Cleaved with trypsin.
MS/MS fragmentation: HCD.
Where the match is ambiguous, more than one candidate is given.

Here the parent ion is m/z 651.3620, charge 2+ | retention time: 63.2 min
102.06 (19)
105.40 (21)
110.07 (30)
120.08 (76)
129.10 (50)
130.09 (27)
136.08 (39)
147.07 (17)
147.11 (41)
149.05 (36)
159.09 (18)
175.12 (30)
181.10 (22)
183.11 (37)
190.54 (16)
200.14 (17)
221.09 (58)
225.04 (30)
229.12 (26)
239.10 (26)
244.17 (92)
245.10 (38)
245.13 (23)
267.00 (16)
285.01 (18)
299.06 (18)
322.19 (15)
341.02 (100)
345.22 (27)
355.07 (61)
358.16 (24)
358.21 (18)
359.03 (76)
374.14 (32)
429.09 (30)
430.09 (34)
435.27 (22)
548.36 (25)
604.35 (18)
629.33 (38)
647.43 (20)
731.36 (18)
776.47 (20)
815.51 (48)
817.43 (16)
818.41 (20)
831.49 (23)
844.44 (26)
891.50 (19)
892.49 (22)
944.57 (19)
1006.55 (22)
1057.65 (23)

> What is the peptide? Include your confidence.
1. PM(ox)ELPFIITPK 99%

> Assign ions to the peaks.
Imm-E = 102.06, Imm-F = 120.08, y1-H2O+ = 129.10, y1-NH3+ = 130.09, y1+ = 147.11, b2-CH4SO+ = 181.10, y2+ = 244.17, b2+ = 245.10, y3+ = 345.22, int(LPF) = 358.21, b3+ = 374.14, b6+ = 731.36, y7+ = 815.51, b7+ = 844.44, y9+ = 1057.65

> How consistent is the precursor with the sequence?
The error is -0.5 ppm, given a calculated m/z of 651.3623.

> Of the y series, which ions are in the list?
y1, y2, y3, y7 and y9.

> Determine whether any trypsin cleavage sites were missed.
No missed cleavages.

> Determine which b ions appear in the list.
b2, b3, b6 and b7.